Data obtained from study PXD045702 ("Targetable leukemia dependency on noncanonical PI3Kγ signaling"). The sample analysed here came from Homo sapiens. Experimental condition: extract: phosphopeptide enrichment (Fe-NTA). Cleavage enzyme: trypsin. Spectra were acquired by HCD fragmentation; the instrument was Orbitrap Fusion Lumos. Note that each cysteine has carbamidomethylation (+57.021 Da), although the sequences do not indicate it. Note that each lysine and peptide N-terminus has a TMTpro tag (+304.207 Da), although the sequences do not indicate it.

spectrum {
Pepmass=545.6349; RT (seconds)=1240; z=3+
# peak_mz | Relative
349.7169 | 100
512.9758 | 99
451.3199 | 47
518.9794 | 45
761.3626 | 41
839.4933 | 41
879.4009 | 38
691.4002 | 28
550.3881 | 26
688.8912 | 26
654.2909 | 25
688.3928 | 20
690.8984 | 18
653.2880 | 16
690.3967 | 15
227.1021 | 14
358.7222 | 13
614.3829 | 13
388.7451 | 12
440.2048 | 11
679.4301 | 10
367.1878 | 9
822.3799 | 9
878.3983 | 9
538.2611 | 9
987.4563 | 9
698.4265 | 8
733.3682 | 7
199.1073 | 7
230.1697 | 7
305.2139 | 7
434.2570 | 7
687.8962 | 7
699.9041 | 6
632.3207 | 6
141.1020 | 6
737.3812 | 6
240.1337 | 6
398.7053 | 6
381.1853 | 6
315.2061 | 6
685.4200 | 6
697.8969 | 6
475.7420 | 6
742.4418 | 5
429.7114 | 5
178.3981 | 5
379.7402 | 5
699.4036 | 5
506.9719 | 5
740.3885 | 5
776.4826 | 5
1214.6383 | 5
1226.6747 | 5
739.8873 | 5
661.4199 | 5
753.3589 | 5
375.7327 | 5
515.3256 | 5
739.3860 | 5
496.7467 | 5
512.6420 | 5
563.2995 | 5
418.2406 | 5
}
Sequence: RAPS(+79.97)PGAYK
Certainty: 99%
Mods: phosphorylation on S4
Formula: C58[13C]14H118N15[15N]4O21P
Precursor mass error: -0.6 ppm
Explained intensity: 38%
Protein match: Atrophin-1 (ATN1, P54259)
Residues: 642-650
Protein's organism: Homo sapiens
Measured neutral mass: 1633.883 Da
Fragment matches:
305.2139 → whole tag
315.2061 → b3++
349.7169 → b4-H3PO4++
398.7053 → b4++
451.3199 → y1
475.7420 → b6++
512.9758 → prec-H3PO4+++
515.3256 → b2-NH3
614.3829 → y2
685.4200 → y3
698.4265 → b4-H3PO4
742.4418 → y4
839.4933 → y5